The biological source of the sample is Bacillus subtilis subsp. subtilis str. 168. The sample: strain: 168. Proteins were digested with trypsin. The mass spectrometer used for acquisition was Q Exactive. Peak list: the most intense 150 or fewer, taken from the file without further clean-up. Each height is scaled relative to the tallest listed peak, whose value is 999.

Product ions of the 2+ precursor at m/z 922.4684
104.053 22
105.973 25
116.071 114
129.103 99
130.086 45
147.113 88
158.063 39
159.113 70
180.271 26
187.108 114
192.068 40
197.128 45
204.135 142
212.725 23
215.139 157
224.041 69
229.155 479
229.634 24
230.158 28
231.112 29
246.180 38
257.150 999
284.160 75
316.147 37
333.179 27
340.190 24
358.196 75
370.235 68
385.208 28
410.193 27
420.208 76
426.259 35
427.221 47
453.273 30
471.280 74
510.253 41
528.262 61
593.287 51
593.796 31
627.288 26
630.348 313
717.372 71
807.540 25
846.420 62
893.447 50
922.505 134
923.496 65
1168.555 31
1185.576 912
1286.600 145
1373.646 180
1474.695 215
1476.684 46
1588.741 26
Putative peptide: LE(me)ITSTPNQDSPLTEGK
P(correct): 0.90
Modifications: methylation on E2
Calculated mass: 1842.9211 Da
Precursor mass error: +0.6 ppm
Intensity explained: 70%
Protein match: Superoxide dismutase (A5HE85)
Location: 123-139
Taxon: Bacillus subtilis
Measured neutral mass: 1842.922 Da
Ions assigned: 129.103: y1-18, 130.086: y1-17, 147.113: y1, 187.108: y2-17, 197.128: int(IT-18), 204.135: y2, 215.139: int(IT), 229.155: a2, 230.158: a2 13C, 257.150: b2, 316.147: y3-17, 333.179: y3, 358.196: int(E(me)IT), 370.235: b3, 453.273: b4-18, 471.280: b4, 593.287: y11(2+), 846.420: y8, 1168.555: y11-17, 1185.576: y11, 1286.600: y12, 1373.646: y13, 1474.695: y14